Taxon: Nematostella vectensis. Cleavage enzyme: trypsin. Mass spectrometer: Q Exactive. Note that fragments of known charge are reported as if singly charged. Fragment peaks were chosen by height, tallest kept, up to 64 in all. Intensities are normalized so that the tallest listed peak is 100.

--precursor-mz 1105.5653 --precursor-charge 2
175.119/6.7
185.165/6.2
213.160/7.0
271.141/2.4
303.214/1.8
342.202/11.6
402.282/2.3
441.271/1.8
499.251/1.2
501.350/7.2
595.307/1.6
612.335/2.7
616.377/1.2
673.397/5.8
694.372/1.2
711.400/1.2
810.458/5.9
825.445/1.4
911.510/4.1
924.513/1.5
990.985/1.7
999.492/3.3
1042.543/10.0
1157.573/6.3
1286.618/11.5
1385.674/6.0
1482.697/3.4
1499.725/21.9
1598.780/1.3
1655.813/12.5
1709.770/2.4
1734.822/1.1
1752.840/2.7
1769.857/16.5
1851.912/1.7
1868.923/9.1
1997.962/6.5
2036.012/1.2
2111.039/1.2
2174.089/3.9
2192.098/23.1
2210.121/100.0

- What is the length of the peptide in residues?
  Peptide length = 20 residues.

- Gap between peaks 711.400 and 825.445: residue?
  The spacing of 114.045 matches asparagine (N), whose residue mass is 114.043.

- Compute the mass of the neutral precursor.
  A neutral mass of 2209.116 Da follows from (m/z − 1.00728) × 2.

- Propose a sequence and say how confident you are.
  VIEVNGVNVEDMTHGDVVKR (0.99)

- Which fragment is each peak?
  y(1)	175.12
a(2)	185.17
b(2)	213.16
int(VNG)	271.14
y(2)	303.21
b(3)	342.20
y(3)	402.28
b(4)	441.27
y(4)	501.35
b(6)-NH3	595.31
b(6)	612.34
y(5)	616.38
y(6)	673.40
b(7)-NH3	694.37
b(7)	711.40
y(7)	810.46
b(8)	825.45
y(8)	911.51
b(9)	924.51
y(18)(2+)	999.49
y(9)	1042.54
y(10)	1157.57
y(11)	1286.62
y(12)	1385.67
y(13)-NH3	1482.70
y(13)	1499.73
y(14)	1598.78
y(15)	1655.81
b(16)	1709.77
y(16)-NH3	1752.84
y(16)	1769.86
y(17)-NH3	1851.91
y(17)	1868.92
y(18)	1997.96
b(19)	2036.01
y(19)	2111.04
precursor	2210.12

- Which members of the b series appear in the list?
  b2, b3, b4, b6, b7, b8, b9, b16 and b19.